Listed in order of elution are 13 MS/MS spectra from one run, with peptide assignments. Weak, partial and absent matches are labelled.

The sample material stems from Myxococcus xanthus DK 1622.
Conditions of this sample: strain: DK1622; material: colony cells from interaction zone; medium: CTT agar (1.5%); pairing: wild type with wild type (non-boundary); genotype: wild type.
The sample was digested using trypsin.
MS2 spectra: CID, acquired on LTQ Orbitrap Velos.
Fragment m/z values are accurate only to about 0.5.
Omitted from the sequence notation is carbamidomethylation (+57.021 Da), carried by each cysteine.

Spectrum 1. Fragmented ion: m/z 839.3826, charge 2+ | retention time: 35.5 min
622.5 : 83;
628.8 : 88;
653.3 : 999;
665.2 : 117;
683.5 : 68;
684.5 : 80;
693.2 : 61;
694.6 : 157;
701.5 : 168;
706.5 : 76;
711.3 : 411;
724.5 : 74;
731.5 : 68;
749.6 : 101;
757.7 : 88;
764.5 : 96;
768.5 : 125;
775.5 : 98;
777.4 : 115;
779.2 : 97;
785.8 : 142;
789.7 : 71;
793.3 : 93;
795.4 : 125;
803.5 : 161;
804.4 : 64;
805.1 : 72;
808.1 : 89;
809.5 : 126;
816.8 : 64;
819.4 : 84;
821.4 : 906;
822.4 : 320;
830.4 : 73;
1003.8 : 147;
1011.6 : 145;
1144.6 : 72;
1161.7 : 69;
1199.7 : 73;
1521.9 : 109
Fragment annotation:
- y10, 1011.6
- y12, 1199.7
- y14++, 701.5
- b11, 1161.7
- b14++, 711.3
- b15, 1521.9
- b11-NH3, 1144.6
- a7, 775.5
- y8 or b7, 803.5
Interpretation: FQTTTSHAESATTGTH as its M+1 isotope
Probability: 99%
Lower-ranked matches: n/a
Mods: none
Elemental formula: C69H105N21O28
Explained intensity: 21%
Protein match: NADH:ubiquinone reductase (non-electrogenic) (MXAN_1442, Q1DCC4)
Taxon: Myxococcus xanthus

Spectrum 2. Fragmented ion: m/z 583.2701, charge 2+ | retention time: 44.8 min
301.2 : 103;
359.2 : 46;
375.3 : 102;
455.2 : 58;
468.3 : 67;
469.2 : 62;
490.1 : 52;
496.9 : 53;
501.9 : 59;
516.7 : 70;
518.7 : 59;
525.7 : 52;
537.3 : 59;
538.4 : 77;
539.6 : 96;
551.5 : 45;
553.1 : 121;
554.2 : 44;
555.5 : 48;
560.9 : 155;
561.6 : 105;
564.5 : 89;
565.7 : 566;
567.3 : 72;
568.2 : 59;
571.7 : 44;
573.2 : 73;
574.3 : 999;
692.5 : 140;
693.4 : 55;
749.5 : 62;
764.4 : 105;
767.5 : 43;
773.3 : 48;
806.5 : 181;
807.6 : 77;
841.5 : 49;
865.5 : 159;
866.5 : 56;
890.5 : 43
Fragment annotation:
- y3, 375.3
- y4, 538.4
- y6, 692.5
- y7, 749.5
- y8, 806.5
- y9++, 468.3
- y10++, 496.9
- b4, 359.2
- b6-H2O, 455.2
- y6 13C, 693.4
- y8 13C, 807.6
Interpretation: GDGEGGPGYSIR as its M+1 isotope
Probability: 99%
Lower-ranked matches: n/a
Mods: none
Elemental formula: C48H73N15O19
Explained intensity: 21%
Protein match: Peptidyl-prolyl cis-trans isomerase (MXAN_4676, Q1D3D1)
Taxon: Myxococcus xanthus

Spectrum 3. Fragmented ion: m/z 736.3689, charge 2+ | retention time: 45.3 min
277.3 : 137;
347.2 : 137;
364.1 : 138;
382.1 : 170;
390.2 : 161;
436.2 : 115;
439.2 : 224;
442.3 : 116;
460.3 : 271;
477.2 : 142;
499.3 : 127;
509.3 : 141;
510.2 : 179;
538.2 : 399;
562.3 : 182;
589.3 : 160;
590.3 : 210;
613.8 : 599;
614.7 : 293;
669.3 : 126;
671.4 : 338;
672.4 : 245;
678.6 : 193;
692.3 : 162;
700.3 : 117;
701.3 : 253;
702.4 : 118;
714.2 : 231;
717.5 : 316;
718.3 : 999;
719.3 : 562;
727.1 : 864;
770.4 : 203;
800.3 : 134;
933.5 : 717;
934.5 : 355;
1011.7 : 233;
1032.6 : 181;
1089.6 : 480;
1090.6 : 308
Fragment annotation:
- y4, 442.3
- y5, 499.3
- y7, 671.4
- y8, 770.4
- y9, 933.5
- y10, 1032.6
- y11, 1089.6
- y12++, 613.8
- y13++, 678.6
- b3, 382.1
- b4, 439.2
- b5, 538.2
- b6, 701.3
- b7, 800.3
- b3-H2O, 364.1
- a5, 510.2
- precursor-H2O++, 727.1
- b6 13C, 702.4
- y9 13C, 934.5
- y11 13C, 1090.6
Interpretation: DEHGVYVTAGPTPK as its M+1 isotope
Probability: 99%
Lower-ranked matches: n/a
Mods: none
Elemental formula: C65H99N17O22
Explained intensity: 55%
Protein match: Uncharacterized protein (MXAN_6761, Q1CXJ5)
Taxon: Myxococcus xanthus

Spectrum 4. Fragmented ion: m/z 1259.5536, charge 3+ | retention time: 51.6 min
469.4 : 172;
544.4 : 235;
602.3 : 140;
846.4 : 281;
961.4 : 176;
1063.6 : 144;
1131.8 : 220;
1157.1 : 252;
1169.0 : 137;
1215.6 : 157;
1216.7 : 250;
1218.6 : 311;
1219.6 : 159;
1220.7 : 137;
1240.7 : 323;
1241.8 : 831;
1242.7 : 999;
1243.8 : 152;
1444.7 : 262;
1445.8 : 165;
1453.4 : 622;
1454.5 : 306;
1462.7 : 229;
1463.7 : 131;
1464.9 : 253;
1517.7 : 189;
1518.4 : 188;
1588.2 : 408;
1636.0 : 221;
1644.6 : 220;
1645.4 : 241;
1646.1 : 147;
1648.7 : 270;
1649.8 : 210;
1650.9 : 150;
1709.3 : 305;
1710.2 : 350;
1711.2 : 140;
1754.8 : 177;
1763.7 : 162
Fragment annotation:
- y6, 602.3
- y8, 846.4
- y9, 961.4
- y11, 1218.6
- y13, 1462.7
- y15, 1648.7
- y16, 1763.7
- y26++, 1453.4
- y27++, 1517.7
- y31+++, 1169.0
- b16, 1754.8
- b21++, 1157.1
- b29++, 1644.6
- b30++, 1709.3
- y5-H2O, 469.4
- b29-H2O++, 1636.0
- a12, 1240.7
- y11 13C, 1219.6
- y13 13C, 1463.7
- y15 13C, 1649.8
Interpretation: AAQN(deam)NEIKPTVTVEEEKEDADEDEKDEDDEPGGK as its M+2 isotope
Probability: 40%
Lower-ranked matches: AAQNN(deam)EIKPTVTVEEEKEDADEDEKDEDDEPGGK as its M+2 isotope, probability 40%; AAQ(deam)NNEIKPTVTVEEEKEDADEDEKDEDDEPGGK as its M+2 isotope, probability 10%

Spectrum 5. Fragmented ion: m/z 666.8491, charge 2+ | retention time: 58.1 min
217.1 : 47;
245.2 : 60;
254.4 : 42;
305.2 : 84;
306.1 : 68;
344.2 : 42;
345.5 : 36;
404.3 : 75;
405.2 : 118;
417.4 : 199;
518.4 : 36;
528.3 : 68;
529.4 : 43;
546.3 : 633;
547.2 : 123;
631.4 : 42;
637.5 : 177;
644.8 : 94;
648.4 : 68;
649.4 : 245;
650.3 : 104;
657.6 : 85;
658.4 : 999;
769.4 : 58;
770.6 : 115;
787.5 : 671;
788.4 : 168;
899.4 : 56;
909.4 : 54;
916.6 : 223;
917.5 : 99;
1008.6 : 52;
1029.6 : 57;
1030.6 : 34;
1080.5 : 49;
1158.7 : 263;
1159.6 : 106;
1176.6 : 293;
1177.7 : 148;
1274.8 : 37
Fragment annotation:
- y3, 417.4
- y4, 546.3
- y7, 909.4
- y8, 1008.6
- y10, 1176.6
- b7, 787.5
- b8, 916.6
- b9, 1029.6
- b10, 1158.7
- y4-H2O, 528.3
- b7-H2O, 769.4
- b7-NH3, 770.6
- b8-NH3, 899.4
- y4 13C, 547.2
- b7 13C, 788.4
- b8 13C, 917.5
- b9 13C, 1030.6
- y10 13C, 1177.7
Interpretation: RPAVTFDEIER
Probability: 99%
Lower-ranked matches: n/a
Mods: none
Elemental formula: C58H93N17O19
Mass error: +0.2 ppm
Explained intensity: 56%
Protein match: Adventurous gliding motility protein CglE (MXAN_4866, Q1D2U9)
Taxon: Myxococcus xanthus

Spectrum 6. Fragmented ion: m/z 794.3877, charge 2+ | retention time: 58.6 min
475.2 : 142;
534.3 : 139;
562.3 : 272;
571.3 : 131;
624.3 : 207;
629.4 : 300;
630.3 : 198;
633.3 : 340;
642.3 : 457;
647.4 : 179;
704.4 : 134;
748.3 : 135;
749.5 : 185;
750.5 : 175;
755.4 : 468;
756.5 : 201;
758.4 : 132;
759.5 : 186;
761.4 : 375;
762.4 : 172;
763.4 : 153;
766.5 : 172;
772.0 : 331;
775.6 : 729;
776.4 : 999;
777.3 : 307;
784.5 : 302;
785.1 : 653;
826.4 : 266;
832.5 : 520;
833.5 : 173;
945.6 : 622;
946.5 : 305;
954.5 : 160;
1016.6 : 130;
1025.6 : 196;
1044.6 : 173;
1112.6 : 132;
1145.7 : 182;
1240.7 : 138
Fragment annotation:
- y4, 475.2
- y5, 562.3
- y6, 633.3
- y7, 761.4
- y8, 832.5
- y9, 945.6
- y10, 1016.6
- b6, 571.3
- b7, 642.3
- b8, 755.4
- b9, 826.4
- b10, 954.5
- b11, 1025.6
- b12, 1112.6
- b13, 1240.7
- b7-H2O, 624.3
- precursor-H2O++, 785.1
- b8 13C, 756.5
- y7 13C, 762.4
- y8 13C, 833.5
- y9 13C, 946.5
Interpretation: DPTADAALAQASQTAR as its M+1 isotope
Probability: 99%
Lower-ranked matches: n/a
Mods: none
Elemental formula: C64H107N21O26
Explained intensity: 54%
Protein match: Conserved domain protein (MXAN_0751, Q1DEA6)
Taxon: Myxococcus xanthus

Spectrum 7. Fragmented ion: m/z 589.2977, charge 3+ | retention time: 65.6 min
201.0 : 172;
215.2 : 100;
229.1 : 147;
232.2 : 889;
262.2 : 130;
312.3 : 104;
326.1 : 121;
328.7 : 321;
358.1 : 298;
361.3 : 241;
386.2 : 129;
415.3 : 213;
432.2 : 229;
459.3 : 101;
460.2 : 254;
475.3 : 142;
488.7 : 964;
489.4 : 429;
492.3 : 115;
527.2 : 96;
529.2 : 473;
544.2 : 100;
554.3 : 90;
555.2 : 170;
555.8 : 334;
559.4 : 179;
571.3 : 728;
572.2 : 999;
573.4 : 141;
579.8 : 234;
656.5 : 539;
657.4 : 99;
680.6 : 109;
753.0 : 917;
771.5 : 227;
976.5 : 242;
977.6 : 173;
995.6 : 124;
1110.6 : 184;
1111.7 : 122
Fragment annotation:
- y2, 232.2
- y3, 361.3
- y5, 559.4
- y6, 656.5
- y6++, 328.7
- y7, 771.5
- y7++, 386.2
- y14++, 753.0
- b2, 262.2
- b9, 995.6
- b10, 1110.6
- b10++, 555.8
- b9-H2O++, 489.4
- y6 13C, 657.4
- b10 13C, 1111.7
Interpretation: FNPSHLEAVDPVVEGR
Probability: 90%
Lower-ranked matches: n/a
Mods: none
Elemental formula: C78H120N22O25
Mass error: -4.7 ppm
Explained intensity: 43%
Protein match: oxoglutarate dehydrogenase (succinyl-transferring) (sucA, Q1CZK3)
Taxon: Myxococcus xanthus

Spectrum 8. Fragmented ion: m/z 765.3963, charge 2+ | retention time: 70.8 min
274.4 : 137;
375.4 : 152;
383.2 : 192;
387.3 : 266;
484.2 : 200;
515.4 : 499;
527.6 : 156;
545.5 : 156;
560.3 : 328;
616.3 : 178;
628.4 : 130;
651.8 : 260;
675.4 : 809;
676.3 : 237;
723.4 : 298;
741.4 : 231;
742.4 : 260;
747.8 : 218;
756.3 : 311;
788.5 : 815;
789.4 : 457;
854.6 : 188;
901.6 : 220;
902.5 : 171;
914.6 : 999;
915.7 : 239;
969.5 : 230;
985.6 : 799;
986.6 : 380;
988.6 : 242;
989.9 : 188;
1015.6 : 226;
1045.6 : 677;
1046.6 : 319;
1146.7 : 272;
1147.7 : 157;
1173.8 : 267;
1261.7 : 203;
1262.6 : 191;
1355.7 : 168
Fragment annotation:
- y2, 274.4
- y3, 375.4
- y5, 560.3
- y6, 675.4
- y7, 788.5
- y8, 901.6
- y9, 988.6
- y10, 1045.6
- y11, 1146.7
- y12, 1261.7
- b4, 383.2
- b5, 484.2
- b7, 628.4
- b8, 741.4
- b9, 854.6
- b10, 969.5
- b8-H2O, 723.4
- precursor-H2O++, 756.3
- y6 13C, 676.3
- y7 13C, 789.4
- y10 13C, 1046.6
- y11 13C, 1147.7
- y12 13C, 1262.6
Interpretation: GPIDTGSLLDANTVR as its M+1 isotope
Probability: 85%
Lower-ranked matches: GPIDTGSLLDAN(deam)TVR, probability 5%
Mods: none
Elemental formula: C64H109N19O24
Explained intensity: 56%
Protein match: Lipoprotein (MXAN_7039, Q1CWS1)
Taxon: Myxococcus xanthus

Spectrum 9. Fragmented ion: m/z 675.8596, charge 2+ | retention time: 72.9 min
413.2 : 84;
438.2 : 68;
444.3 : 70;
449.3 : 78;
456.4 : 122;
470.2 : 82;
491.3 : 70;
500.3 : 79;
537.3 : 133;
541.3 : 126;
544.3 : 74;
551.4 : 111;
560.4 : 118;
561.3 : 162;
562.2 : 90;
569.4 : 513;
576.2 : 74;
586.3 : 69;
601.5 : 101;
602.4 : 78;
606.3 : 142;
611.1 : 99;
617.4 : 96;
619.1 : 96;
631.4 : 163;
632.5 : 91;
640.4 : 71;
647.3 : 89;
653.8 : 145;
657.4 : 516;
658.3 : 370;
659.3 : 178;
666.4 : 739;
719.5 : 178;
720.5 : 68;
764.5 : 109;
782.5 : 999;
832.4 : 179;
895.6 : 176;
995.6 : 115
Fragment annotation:
- y5, 491.3
- y6, 606.3
- y7, 719.5
- y8, 832.4
- y9, 995.6
- b6, 631.4
- b5-H2O, 500.3
- precursor-H2O++, 666.4
- y7 13C, 720.5
Interpretation: GPSLYIIDASTGR as its M+1 isotope
Probability: 99%
Lower-ranked matches: n/a
Mods: none
Elemental formula: C59H96N16O20
Explained intensity: 25%
Protein match: HD domain protein (MXAN_5950, Q1CZT6)
Taxon: Myxococcus xanthus

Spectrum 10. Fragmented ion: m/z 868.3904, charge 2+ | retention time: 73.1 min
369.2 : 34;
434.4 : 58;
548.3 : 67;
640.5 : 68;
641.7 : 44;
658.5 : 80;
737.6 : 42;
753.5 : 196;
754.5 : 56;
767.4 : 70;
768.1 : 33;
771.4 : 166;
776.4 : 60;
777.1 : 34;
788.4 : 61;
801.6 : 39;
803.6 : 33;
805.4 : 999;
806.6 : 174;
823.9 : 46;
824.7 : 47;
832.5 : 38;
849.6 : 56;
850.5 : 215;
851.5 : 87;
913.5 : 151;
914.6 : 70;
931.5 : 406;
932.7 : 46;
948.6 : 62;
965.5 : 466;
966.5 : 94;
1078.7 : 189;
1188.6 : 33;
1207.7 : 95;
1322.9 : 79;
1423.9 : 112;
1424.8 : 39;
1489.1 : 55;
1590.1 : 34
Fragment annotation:
- y3, 434.4
- y4, 548.3
- y6, 805.4
- y7, 965.5
- y8, 1078.7
- y9, 1207.7
- y10, 1322.9
- y11, 1423.9
- y12++, 776.4
- b6, 658.5
- b7, 771.4
- b8, 931.5
- b10, 1188.6
- b13, 1590.1
- y6-NH3, 788.4
- y7-NH3, 948.6
- b6-H2O, 640.5
- b7-H2O, 753.5
- b8-H2O, 913.5
- y6 13C, 806.6
- y7 13C, 966.5
- y11 13C, 1424.8
Interpretation: ALQTDELCPCNWTK
Probability: 99%
Lower-ranked matches: n/a
Mods: only the fixed ones
Elemental formula: C73H114N20O25S2
Mass error: -2.5 ppm
Explained intensity: 78%
Protein match: Alkyl hydroperoxide reductase C (ahpC, Q1DC07)
Taxon: Myxococcus xanthus

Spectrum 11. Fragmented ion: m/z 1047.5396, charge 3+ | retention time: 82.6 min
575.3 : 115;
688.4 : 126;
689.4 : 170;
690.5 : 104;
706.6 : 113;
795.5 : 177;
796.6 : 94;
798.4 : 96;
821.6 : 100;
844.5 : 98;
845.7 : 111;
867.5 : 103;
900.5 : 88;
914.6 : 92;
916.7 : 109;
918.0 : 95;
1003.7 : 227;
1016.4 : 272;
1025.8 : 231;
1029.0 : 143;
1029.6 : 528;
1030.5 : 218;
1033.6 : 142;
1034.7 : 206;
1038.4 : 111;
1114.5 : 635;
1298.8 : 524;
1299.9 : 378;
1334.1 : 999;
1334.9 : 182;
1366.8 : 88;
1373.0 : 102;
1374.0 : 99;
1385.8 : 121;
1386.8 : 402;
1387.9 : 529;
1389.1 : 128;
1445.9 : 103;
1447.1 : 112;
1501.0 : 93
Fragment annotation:
- y9, 1033.6
- y19++, 1114.5
- y23++ or b23++, 1334.1
Interpretation: LVNFPQTLPDDERLEPELPPVHEAVER as its M+1 isotope
Probability: 10%
Lower-ranked matches: LVNFPQ(deam)TLPDDERLEPELPPVHEAVER, probability 5%; LVN(deam)FPQTLPDDERLEPELPPVHEAVER, probability 5%

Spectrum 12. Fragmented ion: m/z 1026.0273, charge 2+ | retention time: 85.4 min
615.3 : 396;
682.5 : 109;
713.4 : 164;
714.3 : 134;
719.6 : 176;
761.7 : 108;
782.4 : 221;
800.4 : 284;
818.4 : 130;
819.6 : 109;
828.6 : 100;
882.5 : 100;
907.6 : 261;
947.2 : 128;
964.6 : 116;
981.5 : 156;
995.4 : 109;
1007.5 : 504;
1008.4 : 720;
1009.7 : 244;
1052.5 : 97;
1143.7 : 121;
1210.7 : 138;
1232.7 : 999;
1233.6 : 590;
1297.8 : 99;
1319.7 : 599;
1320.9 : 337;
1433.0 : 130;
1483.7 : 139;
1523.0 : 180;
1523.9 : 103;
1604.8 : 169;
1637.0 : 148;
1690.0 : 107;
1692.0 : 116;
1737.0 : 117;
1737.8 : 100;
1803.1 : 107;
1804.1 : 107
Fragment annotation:
- y8, 907.6
- y11, 1232.7
- y12, 1319.7
- y13, 1433.0
- y15, 1604.8
- y16, 1692.0
- b9, 818.4
- b12, 1143.7
- b17, 1690.0
- b18, 1803.1
- b8-H2O, 713.4
- b9-H2O, 800.4
- y11 13C, 1233.6
- y12 13C, 1320.9
- b18 13C, 1804.1
Interpretation: SATVSGDLSPDIANDFVITK as its M+1 isotope
Probability: 90%
Lower-ranked matches: n/a
Mods: none
Elemental formula: C89H144N22O33
Explained intensity: 48%
Protein match: Pilus biogenesis operon protein (MXAN_0362, Q1DFD7)
Taxon: Myxococcus xanthus

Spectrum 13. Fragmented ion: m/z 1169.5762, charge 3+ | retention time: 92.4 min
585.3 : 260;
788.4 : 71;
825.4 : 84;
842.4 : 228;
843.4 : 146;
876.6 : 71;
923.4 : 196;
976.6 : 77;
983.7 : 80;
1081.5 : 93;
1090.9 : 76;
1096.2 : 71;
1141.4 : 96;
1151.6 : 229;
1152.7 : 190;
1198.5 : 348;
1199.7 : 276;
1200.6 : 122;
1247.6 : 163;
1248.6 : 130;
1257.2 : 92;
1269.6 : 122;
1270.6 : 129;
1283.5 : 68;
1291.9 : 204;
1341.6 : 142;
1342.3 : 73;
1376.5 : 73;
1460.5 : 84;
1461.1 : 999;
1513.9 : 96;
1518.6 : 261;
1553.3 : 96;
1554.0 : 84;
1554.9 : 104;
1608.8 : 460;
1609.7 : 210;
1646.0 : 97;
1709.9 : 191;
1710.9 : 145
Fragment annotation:
- y8, 842.4
- y11, 1198.5
- y12, 1269.6
- y25++, 1291.9
- y26++, 1341.6
- y27++, 1376.5
- y29++, 1461.1
- y31++, 1554.0
- b6, 585.3
- b10, 923.4
- b12, 1081.5
- y8-NH3, 825.4
- b11-H2O, 976.6
- y24-NH3++ or y24-H2O++, 1247.6
- y30++ or b31++, 1518.6
- y8 13C, 843.4
- y11 13C, 1199.7
Interpretation: TPSLADPAAVASCPLAVN(deam)DLTGLAPMQPGAFGTHR as its M+2 isotope
Probability: 70%
Lower-ranked matches: TPSLADPAAVASCPLAVNDLTGLAPMQ(deam)PGAFGTHR as its M+2 isotope, probability 15%; TPSLADPAAVASCPLAVNDLTGLAPMQPGAFGTHR as its M+3 isotope, probability 5%
Protein match: Uncharacterized protein (MXAN_3053, Q1D7W2)
Taxon: Myxococcus xanthus